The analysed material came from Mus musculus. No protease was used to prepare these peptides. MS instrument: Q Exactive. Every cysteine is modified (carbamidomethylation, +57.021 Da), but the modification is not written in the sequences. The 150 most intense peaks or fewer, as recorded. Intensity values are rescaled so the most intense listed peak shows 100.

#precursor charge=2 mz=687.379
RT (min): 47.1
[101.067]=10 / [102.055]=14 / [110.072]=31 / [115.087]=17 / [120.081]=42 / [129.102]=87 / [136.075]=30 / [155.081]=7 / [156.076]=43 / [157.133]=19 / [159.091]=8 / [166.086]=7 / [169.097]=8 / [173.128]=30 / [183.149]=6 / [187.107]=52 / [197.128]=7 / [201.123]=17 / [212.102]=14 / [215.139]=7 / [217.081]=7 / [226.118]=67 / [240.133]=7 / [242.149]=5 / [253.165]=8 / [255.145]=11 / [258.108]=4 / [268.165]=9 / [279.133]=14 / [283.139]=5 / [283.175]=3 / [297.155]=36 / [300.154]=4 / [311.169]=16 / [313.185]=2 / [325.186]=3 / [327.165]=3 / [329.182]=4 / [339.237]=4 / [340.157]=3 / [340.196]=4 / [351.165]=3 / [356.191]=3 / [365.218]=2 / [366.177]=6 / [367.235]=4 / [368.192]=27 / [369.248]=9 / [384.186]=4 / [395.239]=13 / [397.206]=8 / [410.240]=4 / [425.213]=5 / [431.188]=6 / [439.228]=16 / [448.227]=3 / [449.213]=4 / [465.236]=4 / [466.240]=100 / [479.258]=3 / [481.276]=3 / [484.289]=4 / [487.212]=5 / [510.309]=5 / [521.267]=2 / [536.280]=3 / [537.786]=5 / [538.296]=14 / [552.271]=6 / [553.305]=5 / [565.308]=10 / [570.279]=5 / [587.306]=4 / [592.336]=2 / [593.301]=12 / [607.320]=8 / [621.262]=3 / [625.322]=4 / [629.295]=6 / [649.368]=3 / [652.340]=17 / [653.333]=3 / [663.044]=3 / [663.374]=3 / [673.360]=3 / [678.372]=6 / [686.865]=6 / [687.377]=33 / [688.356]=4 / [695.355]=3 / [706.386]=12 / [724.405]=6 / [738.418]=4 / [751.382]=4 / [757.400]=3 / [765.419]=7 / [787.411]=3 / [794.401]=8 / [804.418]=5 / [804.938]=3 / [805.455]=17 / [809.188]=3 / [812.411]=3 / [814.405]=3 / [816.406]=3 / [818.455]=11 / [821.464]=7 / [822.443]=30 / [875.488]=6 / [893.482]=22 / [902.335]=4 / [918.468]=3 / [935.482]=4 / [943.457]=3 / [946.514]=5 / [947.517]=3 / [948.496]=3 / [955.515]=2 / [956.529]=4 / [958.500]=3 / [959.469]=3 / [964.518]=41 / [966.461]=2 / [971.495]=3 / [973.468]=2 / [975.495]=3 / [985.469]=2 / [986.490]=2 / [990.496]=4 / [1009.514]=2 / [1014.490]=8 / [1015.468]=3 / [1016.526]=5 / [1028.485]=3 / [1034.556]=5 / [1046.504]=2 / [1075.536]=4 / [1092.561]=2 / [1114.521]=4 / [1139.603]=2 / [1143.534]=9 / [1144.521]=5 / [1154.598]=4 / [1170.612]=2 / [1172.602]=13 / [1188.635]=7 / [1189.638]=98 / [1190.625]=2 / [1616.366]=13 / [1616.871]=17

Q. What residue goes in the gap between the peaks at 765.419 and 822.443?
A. The interval measures 57.024 and matches glycine (G), residue mass 57.021.

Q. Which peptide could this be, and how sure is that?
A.
1) AIPQAAGLSVPNVH	confident

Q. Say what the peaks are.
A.
156.076: y1
255.145: y2
466.240: y4
565.308: y5
652.340: y6
765.419: y7
822.443: y8
893.482: y9
964.518: y10
1189.638: y12
410.240: b4
481.276: b5
448.227: y4-H2O
449.213: y4-NH3
946.514: y10-H2O
537.786: y11-H2O^2
1172.602: y12-NH3
157.133: a2
678.372: p-H2O^2
687.377: p^2
242.149: AGL internal
297.155: PQA internal
311.169: VPN internal
313.185: AAGL internal
329.182: AGLS internal
368.192: PQAA internal
425.213: PQAAG internal
538.296: PQAAGL internal
110.072: imm. H
947.517: y10-H2O isotope

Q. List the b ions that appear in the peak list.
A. b4 and b5.

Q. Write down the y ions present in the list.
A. y1, y2, y4, y5, y6, y7, y8, y9, y10 and y12.

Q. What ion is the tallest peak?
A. m/z 466.240: y4, the last 4 residues (PNVH), charge 1+.